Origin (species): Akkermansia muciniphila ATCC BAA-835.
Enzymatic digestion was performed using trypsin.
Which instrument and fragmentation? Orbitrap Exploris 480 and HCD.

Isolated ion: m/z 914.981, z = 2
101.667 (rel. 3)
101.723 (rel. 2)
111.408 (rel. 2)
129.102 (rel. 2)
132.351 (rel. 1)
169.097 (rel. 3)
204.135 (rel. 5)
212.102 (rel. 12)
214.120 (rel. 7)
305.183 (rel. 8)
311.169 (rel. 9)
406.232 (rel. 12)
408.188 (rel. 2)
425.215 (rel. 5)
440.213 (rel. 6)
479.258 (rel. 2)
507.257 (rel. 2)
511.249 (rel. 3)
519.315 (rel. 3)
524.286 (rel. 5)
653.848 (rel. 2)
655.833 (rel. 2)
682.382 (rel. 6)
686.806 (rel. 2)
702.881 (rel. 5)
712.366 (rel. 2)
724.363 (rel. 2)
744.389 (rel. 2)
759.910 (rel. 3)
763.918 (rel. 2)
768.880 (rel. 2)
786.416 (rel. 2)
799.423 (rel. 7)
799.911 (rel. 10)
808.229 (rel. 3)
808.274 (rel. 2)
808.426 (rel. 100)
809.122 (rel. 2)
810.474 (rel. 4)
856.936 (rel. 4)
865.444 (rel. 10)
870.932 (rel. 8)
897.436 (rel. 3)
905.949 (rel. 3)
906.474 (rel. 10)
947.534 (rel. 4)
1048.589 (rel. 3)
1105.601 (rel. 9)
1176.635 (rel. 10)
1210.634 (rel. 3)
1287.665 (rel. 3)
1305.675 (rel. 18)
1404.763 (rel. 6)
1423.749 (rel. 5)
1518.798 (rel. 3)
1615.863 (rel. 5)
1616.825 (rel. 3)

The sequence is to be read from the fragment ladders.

Taking the precursor at m/z 914.981 with its charge of 2+, we get a neutral mass of 1827.947 Da.

y fragments, read from the C-terminus, starting with one water and one proton (19.018):
y2 204.135: +185.117 = possibly G + K
y3 305.183: +101.048 = T
y4 406.232: +101.049 = T
y5 519.315: +113.083 = L/I
y6 682.382: +163.067 = Y
y7 810.474: +128.092 = K
y8 947.534: +137.060 = H
y9 1048.589: +101.055 = T
y10 1105.601: +57.012 = G
y11 1176.635: +71.034 = A
y12 1305.675: +129.040 = E
y13 1404.763: +99.088 = V
y14 1518.798: +114.035 = N
y15 1615.863: +97.065 = P
From the final y ion to the full peptide (MH+): 213.09 = possibly N + V

b ladder, starting at 1.007 for a proton, read from the N-terminus:
b2 214.120: +213.113 = possibly G + R, or N + V
b3 311.169: +97.049 = P
b4 425.215: +114.046 = N
b5 524.286: +99.071 = V
b7 724.363: +200.077 = possibly A + E, or C + P
b ion 1423.749: +699.386 = residues left unassigned

Partial sequence: [213.113 Da]PNVEAGTHKYLTT[185.117 Da]. Read L as L or I.

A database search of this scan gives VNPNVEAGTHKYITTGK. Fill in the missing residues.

The gap of 213.113 is VN, calculated 213.111.
The gap of 185.117 is GK, calculated 185.116.
The peptide's calculated mass is 1827.948 Da.

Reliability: confident, 99%
Matched peaks: 129.102 (y1-H2O), 204.135 (y2), 212.102 (NP internal), 214.120 (b2), 305.183 (y3), 311.169 (b3), 406.232 (y4), 408.188 (b4-NH3), 425.215 (b4), 440.213 (PNVE internal), 507.257 (b5-NH3), 511.249 (PNVEA internal), 519.315 (y5), 524.286 (b5), 655.833 (b12 2+), 682.382 (y6), 702.881 (y13 2+), 712.366 (b13 2+), 724.363 (b7), 759.910 (y14 2+), 799.423 (y15-H2O 2+), 799.911 (y15-NH3 2+), 808.426 (y15 2+), 810.474 (y7), 856.936 (y16-NH3 2+), 865.444 (y16 2+), 906.474 (p-NH3 2+), 947.534 (y8), 1048.589 (y9), 1105.601 (y10), 1176.635 (y11), 1287.665 (y12-H2O), 1305.675 (y12), 1404.763 (y13), 1423.749 (b13), 1518.798 (y14), 1615.863 (y15)